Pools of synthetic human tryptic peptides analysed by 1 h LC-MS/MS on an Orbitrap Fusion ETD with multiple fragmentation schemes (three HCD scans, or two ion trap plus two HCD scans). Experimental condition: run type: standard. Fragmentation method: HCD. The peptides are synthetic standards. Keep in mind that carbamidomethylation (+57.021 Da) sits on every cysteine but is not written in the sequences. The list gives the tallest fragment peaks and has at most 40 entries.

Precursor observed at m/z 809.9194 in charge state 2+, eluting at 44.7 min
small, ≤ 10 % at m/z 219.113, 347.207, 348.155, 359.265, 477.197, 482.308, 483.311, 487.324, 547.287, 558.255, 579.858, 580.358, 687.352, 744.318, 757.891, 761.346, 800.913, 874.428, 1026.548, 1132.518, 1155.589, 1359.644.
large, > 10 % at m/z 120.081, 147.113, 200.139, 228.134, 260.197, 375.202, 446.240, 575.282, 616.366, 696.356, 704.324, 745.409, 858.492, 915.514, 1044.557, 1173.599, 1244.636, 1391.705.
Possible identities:
#1 NLFAEEGIEEQVLK, 99%
Modified residues: none; Elemental formula: C72H115N17O25; Mass error: -0.5 ppm; Matched intensity: 97%; Residues the ladder does not order: N1-L2
Matched peaks:
y1 +K	147.113
y2 +L	260.197
y3 +V	359.265
y4 +Q	487.324
y5 +E	616.366
y6 +E	745.409
y7 +I	858.492
y8 +G	915.514
y9 +E	1044.557
y10 +E	1173.599
y11 +A	1244.636
y12 +F	1391.705
y12++	696.356
b2 +NL	228.134
b3 +F	375.202
b4 +A	446.240
b5 +E	575.282
b6 +E	704.324
b7 +G	761.346
b8 +I	874.428
b10 +EE	1132.518
b12 +QV	1359.644
y9-H2O	1026.548
y10-H2O	1155.589
y12-H2O++	687.352
b5-NH3	558.255
b7-NH3	744.318
a2	200.139
a3	347.207
a5	547.287
parent-H2O++	800.913
internal FA	219.113
internal FAE	348.155
internal FAEE	477.197
immonium F	120.081